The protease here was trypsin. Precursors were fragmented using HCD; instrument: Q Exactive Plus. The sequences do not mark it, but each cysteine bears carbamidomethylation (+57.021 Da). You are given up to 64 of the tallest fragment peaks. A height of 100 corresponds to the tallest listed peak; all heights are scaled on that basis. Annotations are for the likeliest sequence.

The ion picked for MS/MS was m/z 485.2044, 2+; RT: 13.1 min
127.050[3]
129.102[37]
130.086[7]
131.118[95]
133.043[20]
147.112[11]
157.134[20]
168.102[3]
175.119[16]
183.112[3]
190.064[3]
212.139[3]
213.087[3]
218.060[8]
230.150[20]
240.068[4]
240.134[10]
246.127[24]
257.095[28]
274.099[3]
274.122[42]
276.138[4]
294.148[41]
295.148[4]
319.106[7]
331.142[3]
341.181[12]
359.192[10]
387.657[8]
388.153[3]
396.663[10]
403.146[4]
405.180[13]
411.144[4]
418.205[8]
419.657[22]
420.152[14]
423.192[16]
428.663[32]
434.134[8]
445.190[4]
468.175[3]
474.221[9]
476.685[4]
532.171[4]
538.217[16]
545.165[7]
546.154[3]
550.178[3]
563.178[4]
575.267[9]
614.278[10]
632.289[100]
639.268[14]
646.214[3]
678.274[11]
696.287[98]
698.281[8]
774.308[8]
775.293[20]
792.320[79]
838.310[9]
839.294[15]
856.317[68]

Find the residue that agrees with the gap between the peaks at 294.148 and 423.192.
The two peaks differ by 129.044; this matches glutamate (E), residue mass 129.043.

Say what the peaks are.
m/z 632.289: y(6)-CH4SO
m/z 696.287: y(6)
m/z 792.320: y(7)-CH4SO
m/z 856.317: y(7)
m/z 274.122: b(2)
m/z 294.148: y(2)
m/z 129.102: y(1)-H2O
m/z 428.663: y(7)++
m/z 246.127: a(2)
m/z 419.657: y(7)-H2O++
m/z 133.043: imm C(cam)
m/z 230.150: y(2)-CH4SO
m/z 423.192: y(3)
m/z 538.217: y(4)
m/z 839.294: y(7)-NH3
m/z 639.268: y(5)
m/z 420.152: y(7)-NH3++
m/z 405.180: y(3)-H2O
m/z 678.274: y(6)-H2O
m/z 147.112: y(1)
m/z 359.192: y(3)-CH4SO
m/z 396.663: y(7)-CH4SO++
m/z 575.267: y(5)-CH4SO
m/z 838.310: y(7)-H2O
m/z 474.221: y(4)-CH4SO
m/z 218.060: internal CG
m/z 434.134: internal CGTD
m/z 130.086: y(1)-NH3
m/z 319.106: internal CGT
m/z 276.138: y(2)-H2O
m/z 403.146: internal GTDE
m/z 331.142: b(3)
m/z 190.064: internal CG-CO

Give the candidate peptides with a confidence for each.
ICGTDEM[Oxidation]K [high, 99%]

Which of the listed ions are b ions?
b2 and b3.

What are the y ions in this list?
y1, y2, y3, y4, y5, y6 and y7.

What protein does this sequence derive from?
Annexin A8 (ANXA8, Q95L54), residues 193 to 200 (other genes whose proteins hold it: 1).

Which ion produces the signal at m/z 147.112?
The peak at m/z 147.112 is y(1): the last residue (K), charge 1+.